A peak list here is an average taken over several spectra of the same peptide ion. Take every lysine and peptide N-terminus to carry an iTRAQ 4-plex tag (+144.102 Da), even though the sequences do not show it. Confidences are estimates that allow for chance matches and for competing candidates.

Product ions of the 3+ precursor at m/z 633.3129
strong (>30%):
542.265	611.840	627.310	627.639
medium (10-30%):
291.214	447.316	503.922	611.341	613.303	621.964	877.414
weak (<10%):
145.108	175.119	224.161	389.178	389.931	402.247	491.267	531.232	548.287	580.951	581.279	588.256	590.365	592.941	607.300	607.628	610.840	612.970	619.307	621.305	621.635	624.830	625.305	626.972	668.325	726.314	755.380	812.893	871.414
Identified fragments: y1 +R at 175.119 | y2 +K at 447.316 | y2^2 at 224.161 | y7^2 at 491.267 | y8^2 +N at 548.287 | y11^2 +REE at 755.380 | y11^3 at 503.922 | y12^2 +D at 812.893 | y12^3 at 542.265 | b2 +ED at 389.178 | b8^2 at 531.232 | b9^2 +N at 588.256 | b11^2 +FE at 726.314 | y10-H2O^2 at 668.325 | prec-H2O^3 at 627.310 | prec-NH3^3 at 627.639 | EK internal at 402.247 | cleaved tag at 145.108
Candidates:
1) EDREENSGNFEKR | secure
Elemental formula: C72[13C]6H124N24[15N]2O29 | Order not fixed by the main ion series: R3-E5, S7-G8, F10-E11

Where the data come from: The specimen is from Plasmodium falciparum. Frag. method: HCD.